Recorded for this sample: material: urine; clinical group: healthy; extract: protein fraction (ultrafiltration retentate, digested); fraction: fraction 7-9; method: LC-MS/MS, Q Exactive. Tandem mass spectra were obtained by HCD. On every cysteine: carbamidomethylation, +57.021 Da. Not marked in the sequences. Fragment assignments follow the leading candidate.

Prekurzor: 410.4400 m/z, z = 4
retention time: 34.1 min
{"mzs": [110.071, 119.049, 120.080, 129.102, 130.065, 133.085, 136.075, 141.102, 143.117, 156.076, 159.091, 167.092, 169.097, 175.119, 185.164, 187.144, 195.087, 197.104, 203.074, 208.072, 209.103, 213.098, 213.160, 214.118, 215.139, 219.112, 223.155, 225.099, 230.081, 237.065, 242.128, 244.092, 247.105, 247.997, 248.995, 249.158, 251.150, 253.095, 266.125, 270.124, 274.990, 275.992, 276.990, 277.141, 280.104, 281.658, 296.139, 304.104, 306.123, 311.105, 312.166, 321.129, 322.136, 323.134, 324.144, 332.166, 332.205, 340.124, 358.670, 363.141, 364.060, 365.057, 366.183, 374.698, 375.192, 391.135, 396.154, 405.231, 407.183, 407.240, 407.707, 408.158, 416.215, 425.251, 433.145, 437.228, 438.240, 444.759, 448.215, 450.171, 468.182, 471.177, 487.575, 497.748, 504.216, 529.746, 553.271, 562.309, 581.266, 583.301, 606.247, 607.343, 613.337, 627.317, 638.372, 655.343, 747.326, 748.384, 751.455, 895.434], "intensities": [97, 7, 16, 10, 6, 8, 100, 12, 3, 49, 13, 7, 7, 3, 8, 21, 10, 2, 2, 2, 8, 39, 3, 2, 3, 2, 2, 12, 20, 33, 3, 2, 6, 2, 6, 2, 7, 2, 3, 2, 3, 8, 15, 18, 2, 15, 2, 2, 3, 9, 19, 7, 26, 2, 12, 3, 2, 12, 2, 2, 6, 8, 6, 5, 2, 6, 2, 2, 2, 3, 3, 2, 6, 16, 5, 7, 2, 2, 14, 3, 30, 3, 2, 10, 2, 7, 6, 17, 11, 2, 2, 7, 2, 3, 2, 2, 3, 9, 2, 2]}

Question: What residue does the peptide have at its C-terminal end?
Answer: Histidine, written H.

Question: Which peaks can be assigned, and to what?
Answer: 156.076 y1; 213.098 y2; 312.166 y3; 425.251 y4; 562.309 y5; 281.658 y5 2+; 748.384 y6; 374.698 y6 2+; 448.215 y7 2+; 529.746 y8 2+; 340.124 b3; 468.182 b5; 581.266 b6; 195.087 y2-H2O; 407.240 y4-H2O; 416.215 y7-CH4SO 2+; 497.748 y8-CH4SO 2+; 450.171 b5-H2O; 553.271 a6; 185.164 LV-CO internal; 197.104 SH-CO internal; 209.103 HA internal; 213.160 LV internal; 223.155 HL-CO internal; 225.099 SH internal; 251.150 HL internal; 266.125 HAG internal; 311.105 YM(+15.99) internal; 324.144 WH internal; 437.228 WHL internal; 471.177 M(+15.99)WH internal; 110.071 imm H; 136.075 imm Y; 159.091 imm W

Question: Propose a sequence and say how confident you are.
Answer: DSHAGLYM(+15.99)WHLVGH
Est. probability: 0.90

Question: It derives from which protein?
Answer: Secreted and transmembrane protein 1 (SECTM1, Q8WVN6), residues 109 to 122.

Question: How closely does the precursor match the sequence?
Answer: With a calculated m/z of 410.4425, the error comes to -6.1 ppm.